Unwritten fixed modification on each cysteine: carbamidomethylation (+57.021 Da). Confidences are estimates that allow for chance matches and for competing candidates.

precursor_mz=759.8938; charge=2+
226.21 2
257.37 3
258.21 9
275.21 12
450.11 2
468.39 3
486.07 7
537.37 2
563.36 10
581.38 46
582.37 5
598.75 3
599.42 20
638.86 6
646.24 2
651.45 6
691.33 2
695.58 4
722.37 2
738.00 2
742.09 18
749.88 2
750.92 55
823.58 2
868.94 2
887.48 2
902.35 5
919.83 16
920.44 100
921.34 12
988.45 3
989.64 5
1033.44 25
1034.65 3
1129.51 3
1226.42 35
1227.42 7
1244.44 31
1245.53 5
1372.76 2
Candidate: ELDKLPTANFDQK (near certain, 99%)
Theoretical neutral mass: 1517.7726 Da; Matched intensity: 82%; Bond coverage: 10 of 12; Neutral mass: 1517.773 Da; Stretches of unproven order: D3-K4, Q12-K13
Ion assignments: y2 +QK at 275.21, y4 +FD at 537.37, y5 +N at 651.45, y6 +A at 722.37, y7 +T at 823.58, y8 +P at 920.44, y9 +L at 1033.44, y11^2+ +DK at 638.86, y12^2+ +L at 695.58, b4 at 486.07, b5 +L at 599.42, b10 at 1129.51, b11 +D at 1244.44, y2-NH3 at 258.21, y8-H2O at 902.35, b4-H2O at 468.39, b11-H2O at 1226.42, y10^2+ or b5-H2O at 581.38, precursor-H2O^2+ at 750.92, y8 isotope at 921.34, b11-H2O isotope at 1227.42, b11 isotope at 1245.53

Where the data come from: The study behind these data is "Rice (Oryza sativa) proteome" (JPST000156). The biological source of the sample is Oryza sativa. Recorded for this sample: material: undifferentiated cultured cells; extract: tryptic digest; fraction: SCX fraction 2. Proteolysis: trypsin. Spectrometer: LTQ Orbitrap. MS2 resolution: low (0.5 m/z tolerance).